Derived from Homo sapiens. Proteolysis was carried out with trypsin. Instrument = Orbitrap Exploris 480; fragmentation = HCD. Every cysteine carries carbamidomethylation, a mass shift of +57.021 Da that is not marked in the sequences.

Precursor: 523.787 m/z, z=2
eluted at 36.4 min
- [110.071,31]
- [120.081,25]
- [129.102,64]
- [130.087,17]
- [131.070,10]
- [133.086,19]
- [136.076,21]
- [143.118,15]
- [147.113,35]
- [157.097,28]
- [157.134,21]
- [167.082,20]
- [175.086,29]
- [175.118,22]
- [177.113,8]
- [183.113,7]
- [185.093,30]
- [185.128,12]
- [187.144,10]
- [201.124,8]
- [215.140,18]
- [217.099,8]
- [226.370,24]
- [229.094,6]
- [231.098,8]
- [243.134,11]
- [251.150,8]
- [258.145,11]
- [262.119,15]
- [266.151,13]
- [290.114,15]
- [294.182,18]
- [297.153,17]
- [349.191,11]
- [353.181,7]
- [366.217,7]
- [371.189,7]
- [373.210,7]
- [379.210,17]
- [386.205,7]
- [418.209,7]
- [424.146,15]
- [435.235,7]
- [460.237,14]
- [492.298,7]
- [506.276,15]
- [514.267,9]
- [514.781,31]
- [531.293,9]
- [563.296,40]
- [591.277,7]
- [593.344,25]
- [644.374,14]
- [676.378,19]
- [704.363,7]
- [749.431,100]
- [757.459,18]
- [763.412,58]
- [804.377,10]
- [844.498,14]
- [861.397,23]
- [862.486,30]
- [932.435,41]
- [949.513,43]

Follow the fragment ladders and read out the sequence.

With m/z 523.787 and charge 2+, the precursor has a neutral mass of 1045.559 Da.

y ions read from the C-terminal end; the starting point is water plus a proton (19.018):
y1 175.118: +156.100 = R
y3 435.235: +260.117 = a gap that fits L/I + M(+15.99), or P + Y (order open)
y4 506.276: +71.041 = A
y5 563.296: +57.020 = G
y6 676.378: +113.082 = L/I
y7 763.412: +87.034 = S
y8 862.486: +99.074 = V
y9 949.513: +87.027 = S
The gap from the last y ion to the whole peptide (MH+) is 97.05, which corresponds to P

b ions: N-terminus first, starting mass one proton (1.007):
b2 185.093: +184.086 = a gap that fits P + S (order open)
b(n) 371.189: +186.096 = a gap that fits W, or S + V (order open)

These singly charged ions give only part of the sequence: PSVSLGA[gap 260.117]R. Read L as L or I.

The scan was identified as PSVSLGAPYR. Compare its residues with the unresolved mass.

260.117: PY, 260.116 by calculation
Peptide mass: 1045.556 Da (calculated).

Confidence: 0.99
Interpreted peaks: {"y7": 763.412, "y9": 949.513, "y5": 563.296, "precursor-H2O++": 514.781, "b2": 185.093, "y8": 862.486, "a2": 157.097, "y1": 175.118, "imm(Y)": 136.076, "b2-H2O": 167.082, "y6": 676.378, "y4": 506.276, "b3-H2O": 266.151, "internal-SLG": 258.145, "y7-H2O++": 373.210, "b4-H2O": 353.181, "y3-NH3": 418.209, "b4": 371.189, "y3": 435.235}